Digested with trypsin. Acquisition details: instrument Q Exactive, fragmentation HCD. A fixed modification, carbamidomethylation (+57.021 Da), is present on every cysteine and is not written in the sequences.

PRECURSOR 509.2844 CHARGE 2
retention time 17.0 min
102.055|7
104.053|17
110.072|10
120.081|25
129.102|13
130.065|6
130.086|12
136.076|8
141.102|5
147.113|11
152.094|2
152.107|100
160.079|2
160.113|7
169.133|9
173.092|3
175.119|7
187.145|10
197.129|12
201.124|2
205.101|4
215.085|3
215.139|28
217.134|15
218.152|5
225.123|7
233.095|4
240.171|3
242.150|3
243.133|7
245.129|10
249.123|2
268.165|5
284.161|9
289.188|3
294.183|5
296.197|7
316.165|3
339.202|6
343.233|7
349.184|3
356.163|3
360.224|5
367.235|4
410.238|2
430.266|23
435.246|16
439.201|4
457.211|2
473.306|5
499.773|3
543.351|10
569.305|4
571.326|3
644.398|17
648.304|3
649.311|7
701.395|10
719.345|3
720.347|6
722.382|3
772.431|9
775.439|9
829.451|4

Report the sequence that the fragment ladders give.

Neutral mass 1016.554 Da (precursor m/z 509.2844, 2+).

Stepping through the y ions from the C-terminus, beginning from water plus a proton (19.018):
y1 147.113: +128.095 = K
y 343.233: +196.120 = maybe P + V; order not shown
y 430.266: +87.033 = S
y 543.351: +113.085 = L/I
y 644.398: +101.047 = T
y 775.439: +131.041 = M
From: last y ion; to: whole peptide (MH+); difference: 242.12 = maybe E + L/I, or K + N; order not shown

From these steps alone: [242.12 Da]MTLS[196.120 Da]K. Each L may be isoleucine.

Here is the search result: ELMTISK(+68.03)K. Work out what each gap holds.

EL accounts for the 242.12 gap (calc. 242.127).
K(+68.03) accounts for the 196.120 gap (calc. 196.121).
The whole peptide comes to 1016.558 Da, against 1016.554 measured.

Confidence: high, 99%
Explained peaks: 102.06 a_1, 104.05 immonium M, 129.10 y_1-H2O, 130.09 y_1-NH3, 147.11 y_1, 215.14 a_2, 225.12 b_2-H2O, 243.13 b_2, 343.23 y_2, 356.16 b_3-H2O, 430.27 y_3, 457.21 b_4-H2O, 543.35 y_4, 644.40 y_5, 775.44 y_6